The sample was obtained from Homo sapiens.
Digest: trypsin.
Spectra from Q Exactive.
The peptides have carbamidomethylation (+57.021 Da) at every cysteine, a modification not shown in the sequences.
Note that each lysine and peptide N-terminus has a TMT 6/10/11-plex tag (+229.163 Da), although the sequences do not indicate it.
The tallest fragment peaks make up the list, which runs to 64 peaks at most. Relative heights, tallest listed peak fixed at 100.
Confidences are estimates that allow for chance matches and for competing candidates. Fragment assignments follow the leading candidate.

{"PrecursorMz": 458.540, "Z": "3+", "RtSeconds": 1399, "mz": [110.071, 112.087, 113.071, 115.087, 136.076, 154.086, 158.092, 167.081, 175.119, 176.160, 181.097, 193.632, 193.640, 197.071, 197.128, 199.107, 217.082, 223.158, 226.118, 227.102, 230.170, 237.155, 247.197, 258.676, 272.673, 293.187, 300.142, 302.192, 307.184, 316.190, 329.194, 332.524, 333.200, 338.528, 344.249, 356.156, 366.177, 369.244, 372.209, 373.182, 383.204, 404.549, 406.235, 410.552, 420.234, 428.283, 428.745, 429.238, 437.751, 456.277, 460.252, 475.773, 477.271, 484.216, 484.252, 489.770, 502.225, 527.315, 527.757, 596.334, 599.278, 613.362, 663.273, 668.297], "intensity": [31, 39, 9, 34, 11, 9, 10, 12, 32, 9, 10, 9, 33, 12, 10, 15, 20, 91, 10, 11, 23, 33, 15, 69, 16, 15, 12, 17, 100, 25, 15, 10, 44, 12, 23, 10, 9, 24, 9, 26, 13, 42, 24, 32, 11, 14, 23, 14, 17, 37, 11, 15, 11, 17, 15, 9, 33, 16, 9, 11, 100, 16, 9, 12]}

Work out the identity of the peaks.
663.27: y5; 193.64: b1^2+ +R; 237.16: b2^2+ +S; 272.67: b3^2+ +A; 217.08: y2-64; 373.18: y3-64; 502.23: y4-64; 599.28: y5-64; 456.28: b2-17; 527.32: b3-17; 613.36: b4-98; 307.18: b4-98^2+; 420.23: b6-98^2+; 112.09: Imm-R-17; 230.17: cleaved tag

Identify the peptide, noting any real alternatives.
- RSAS[+79.9663]PERM[+15.9949]D: high, 99%

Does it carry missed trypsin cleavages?
2 skipped, after R1 and R7.